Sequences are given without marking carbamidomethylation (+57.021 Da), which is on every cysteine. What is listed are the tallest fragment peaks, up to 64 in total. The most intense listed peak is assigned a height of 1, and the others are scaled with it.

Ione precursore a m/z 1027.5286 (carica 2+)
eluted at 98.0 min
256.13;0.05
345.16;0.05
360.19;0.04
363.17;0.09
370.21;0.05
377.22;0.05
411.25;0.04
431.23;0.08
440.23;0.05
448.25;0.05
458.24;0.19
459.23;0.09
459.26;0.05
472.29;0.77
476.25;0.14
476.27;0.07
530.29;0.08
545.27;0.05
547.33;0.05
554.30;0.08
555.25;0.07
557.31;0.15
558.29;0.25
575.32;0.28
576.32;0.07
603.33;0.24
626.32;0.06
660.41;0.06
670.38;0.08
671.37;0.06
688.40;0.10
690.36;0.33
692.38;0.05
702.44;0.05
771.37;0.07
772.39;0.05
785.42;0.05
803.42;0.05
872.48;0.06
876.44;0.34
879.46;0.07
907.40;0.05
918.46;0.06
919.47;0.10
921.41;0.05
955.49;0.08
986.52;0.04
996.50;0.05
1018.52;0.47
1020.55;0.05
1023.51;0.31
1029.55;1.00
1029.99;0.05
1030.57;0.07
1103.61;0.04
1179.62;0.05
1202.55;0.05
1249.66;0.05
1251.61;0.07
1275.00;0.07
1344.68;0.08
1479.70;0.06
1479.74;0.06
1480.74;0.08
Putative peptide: QFSVLVEDLFWSMPVTR
Confidence: 75%
Measured neutral mass: 2053.043 Da
Identified fragments: 472.29 [y4], 603.33 [y5], 690.36 [y6], 876.44 [y7], 1023.51 [y8], 1251.61 [y10], 626.32 [y10 2+], 1479.74 [y12], 363.17 [b3], 575.32 [b5], 803.42 [b7], 918.46 [b8], 345.16 [b3-H2O], 557.31 [b5-H2O], 558.29 [b5-NH3], 785.42 [b7-H2O], 547.33 [a5], 1018.52 [p-H2O 2+], 1480.74 [y12 isotope]

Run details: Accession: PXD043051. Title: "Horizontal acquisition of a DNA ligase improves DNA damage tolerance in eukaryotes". Origin (species): Adineta vaga. Conditions of this sample: material: whole animal soluble protein extract. Digested with trypsin. The peptides were measured on timsTOF Pro.